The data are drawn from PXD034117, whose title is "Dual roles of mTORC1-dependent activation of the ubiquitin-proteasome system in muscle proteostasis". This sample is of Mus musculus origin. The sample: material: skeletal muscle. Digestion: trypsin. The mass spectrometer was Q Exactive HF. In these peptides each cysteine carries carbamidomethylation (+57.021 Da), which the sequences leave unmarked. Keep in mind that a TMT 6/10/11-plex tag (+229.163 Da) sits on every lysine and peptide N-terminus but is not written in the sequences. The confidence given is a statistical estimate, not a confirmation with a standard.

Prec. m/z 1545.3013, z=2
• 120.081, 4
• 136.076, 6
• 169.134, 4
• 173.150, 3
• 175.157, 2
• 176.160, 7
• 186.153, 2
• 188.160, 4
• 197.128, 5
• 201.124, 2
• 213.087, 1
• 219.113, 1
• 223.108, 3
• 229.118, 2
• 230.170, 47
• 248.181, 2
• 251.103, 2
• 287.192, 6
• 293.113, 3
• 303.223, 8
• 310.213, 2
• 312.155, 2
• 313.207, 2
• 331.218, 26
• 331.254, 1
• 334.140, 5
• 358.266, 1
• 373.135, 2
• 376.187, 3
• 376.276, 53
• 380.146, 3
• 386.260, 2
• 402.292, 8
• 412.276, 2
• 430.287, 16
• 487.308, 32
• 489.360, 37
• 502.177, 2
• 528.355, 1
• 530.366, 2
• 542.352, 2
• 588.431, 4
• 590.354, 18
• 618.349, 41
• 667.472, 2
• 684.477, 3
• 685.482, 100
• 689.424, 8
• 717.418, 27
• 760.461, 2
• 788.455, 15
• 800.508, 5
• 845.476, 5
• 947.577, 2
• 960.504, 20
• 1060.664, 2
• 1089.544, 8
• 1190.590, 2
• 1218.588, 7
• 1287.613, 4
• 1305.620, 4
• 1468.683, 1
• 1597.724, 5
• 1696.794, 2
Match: TVGMVAGDEESYEVFADLFDPVIK [99%]
Precursor error: +5.2 ppm; Matched intensity: 93%; Backbone bonds with an ion: 21 of 23; Organism: Mus musculus; Neutral mass: 3088.588 Da
Peak identities:
685.482	y4
376.276	y1
230.170	whole tag
618.349	b4
489.360	y2
487.308	b3
717.418	b5
331.218	b1
960.504	b8
590.354	a4
430.287	b2
788.455	b6
689.424	a5
303.223	a1
1089.544	b9
402.292	a2
1218.588	b10
136.076	Y immonium
197.128	internal PV
845.476	b7
800.508	y5
1597.724	b13
334.140	internal FAD
588.431	y3
1305.620	b11
1287.613	b11-H2O
120.081	F immonium
169.134	internal PV-CO
293.113	internal YE
380.146	internal ESY
223.108	internal SY-CO
376.187	internal EVF
251.103	internal SY
947.577	y6
412.276	b2-H2O
201.124	internal EV-CO
760.461	a6
1190.590	a10
229.118	internal EV
667.472	y4-H2O
1060.664	y7
373.135	internal AGDE
312.155	internal DPV
310.213	internal PVI
1696.794	b14
358.266	y1-H2O
1468.683	b12
219.113	internal FA
213.087	internal DP